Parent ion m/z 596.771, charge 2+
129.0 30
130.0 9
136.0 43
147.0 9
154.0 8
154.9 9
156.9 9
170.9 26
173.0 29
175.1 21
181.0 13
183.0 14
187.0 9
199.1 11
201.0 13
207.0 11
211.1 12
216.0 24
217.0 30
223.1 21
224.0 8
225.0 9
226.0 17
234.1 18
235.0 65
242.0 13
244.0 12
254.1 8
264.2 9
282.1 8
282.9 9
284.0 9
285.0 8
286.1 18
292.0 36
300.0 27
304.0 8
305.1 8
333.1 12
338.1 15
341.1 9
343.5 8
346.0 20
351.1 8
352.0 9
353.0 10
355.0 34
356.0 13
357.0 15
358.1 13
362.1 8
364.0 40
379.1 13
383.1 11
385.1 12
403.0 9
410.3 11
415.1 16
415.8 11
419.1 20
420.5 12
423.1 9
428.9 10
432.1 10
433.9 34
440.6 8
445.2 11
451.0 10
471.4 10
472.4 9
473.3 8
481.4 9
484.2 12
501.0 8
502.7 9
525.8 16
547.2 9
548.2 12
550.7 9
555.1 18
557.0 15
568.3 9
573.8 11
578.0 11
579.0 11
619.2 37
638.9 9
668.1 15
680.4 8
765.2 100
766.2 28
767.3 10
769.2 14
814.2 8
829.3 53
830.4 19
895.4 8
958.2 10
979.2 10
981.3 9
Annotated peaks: y1 +R 175.1, y3 +PM[Oxidation] 419.1, y4 +E 548.2, y5 +A 619.2, y7 +PI 829.3, b2 +M[Oxidation]S 235.0, b3 +E 364.0, y2-18 304.0, b2-18 217.0, b3-18 346.0, a2 207.0, y7 isotope 830.4
Assignment: M[Oxidation]SEPIAEPM[Oxidation]R [0.99]
Mods: oxidation on M1 and oxidation on M9 | Chemical formula: C48H81N13O18S2 | Explained intensity: 21% | Bonds covered: 6 of 9 | Source protein: Hormone-sensitive lipase (LIPE, Q05469) | Precursor neutral mass: 1191.527 Da | Order taken from the database: M1-S2, P4-I5, P8-M9

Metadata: Source species: Homo sapiens. The protease used was trypsin. The peptides were measured on Orbitrap Fusion Lumos. Fragments were measured at unit resolution, so match them within 0.5 m/z.